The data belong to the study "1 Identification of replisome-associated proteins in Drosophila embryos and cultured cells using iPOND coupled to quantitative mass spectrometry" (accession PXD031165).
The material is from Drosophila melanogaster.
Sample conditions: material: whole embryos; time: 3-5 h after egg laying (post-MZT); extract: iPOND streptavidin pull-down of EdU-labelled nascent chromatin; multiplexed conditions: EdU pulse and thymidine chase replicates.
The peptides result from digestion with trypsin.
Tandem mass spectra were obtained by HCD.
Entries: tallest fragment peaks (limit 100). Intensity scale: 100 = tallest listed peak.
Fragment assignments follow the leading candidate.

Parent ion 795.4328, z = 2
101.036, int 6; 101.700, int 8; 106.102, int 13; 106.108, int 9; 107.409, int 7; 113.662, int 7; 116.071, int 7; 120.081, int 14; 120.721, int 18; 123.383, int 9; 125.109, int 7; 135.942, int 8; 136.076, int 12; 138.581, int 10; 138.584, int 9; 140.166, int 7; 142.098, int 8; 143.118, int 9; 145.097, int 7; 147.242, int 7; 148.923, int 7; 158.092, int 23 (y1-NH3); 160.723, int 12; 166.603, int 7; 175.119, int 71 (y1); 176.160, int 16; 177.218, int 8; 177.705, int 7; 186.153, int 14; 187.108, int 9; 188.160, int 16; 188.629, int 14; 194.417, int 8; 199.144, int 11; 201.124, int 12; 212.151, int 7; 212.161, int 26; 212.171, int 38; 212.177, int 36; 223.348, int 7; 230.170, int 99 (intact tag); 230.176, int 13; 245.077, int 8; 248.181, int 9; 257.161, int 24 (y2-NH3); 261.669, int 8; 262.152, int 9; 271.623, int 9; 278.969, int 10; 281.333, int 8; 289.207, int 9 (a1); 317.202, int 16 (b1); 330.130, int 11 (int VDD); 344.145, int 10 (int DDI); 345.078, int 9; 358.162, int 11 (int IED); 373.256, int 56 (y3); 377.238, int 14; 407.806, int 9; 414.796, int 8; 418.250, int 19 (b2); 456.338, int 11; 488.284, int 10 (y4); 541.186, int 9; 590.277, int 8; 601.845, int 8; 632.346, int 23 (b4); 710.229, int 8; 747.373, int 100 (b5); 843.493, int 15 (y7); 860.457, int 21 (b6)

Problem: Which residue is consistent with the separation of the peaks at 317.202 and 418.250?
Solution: Delta = 101.048; match: threonine (T) (residue mass 101.048).

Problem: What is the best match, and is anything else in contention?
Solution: [+229.1629]-STVDDIIEDVVR
Certainty: confident, 99%

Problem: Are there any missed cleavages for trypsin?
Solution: Zero missed sites.

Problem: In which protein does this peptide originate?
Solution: Protein split ends (spen, Q8SX83), residues 4515 to 4526.

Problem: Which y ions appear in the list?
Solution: y1, y3, y4 and y7.